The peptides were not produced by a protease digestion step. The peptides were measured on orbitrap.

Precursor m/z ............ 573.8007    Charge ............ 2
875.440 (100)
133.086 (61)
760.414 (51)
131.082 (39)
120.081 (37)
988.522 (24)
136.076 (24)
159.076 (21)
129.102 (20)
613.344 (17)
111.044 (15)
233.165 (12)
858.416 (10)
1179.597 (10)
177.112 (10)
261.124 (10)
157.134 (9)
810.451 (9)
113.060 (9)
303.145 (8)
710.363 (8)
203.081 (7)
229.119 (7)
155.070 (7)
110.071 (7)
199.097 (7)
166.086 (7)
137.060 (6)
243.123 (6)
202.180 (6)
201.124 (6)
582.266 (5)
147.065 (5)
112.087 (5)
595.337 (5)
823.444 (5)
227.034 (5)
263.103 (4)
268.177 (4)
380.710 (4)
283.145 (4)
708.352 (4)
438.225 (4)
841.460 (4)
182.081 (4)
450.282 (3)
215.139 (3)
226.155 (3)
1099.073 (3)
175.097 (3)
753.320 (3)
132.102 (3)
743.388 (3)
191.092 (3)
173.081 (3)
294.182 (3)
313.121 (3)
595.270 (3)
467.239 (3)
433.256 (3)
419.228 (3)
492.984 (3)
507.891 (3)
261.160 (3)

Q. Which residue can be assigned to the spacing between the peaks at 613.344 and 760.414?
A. Gap of 147.070 observed, consistent with residue mass 147.068 for phenylalanine (F).

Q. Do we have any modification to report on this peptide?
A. No reportable modification.

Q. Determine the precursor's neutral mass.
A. M = (m/z − 1.00728) × 2 = 1145.587 Da.

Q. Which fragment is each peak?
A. {"166.086": "y1 +F", "294.182": "y2 +K", "450.282": "y3 +R", "613.344": "y4 +Y", "760.414": "y5 +F", "380.710": "y5++", "875.440": "y6 +D", "438.225": "y6++", "988.522": "y7 +I", "159.076": "b2 +SA", "433.256": "y3-NH3", "595.337": "y4-H2O", "743.388": "y5-NH3", "858.416": "y6-NH3", "131.082": "a2", "201.124": "int ID-CO", "229.119": "int ID", "263.103": "int DF", "467.239": "int FYR", "582.266": "int DFYR", "112.087": "imm R-NH3", "120.081": "imm F", "136.076": "imm Y"}

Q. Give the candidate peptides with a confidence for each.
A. SAIDFYRKF
Conf.: 0.99

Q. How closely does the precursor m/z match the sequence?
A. The error is -0.1 ppm relative to the theoretical m/z of 573.8007.

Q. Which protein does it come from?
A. N-alpha-acetyltransferase 50 (NAA50, Q9GZZ1), residues 119 to 127.

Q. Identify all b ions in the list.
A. b2.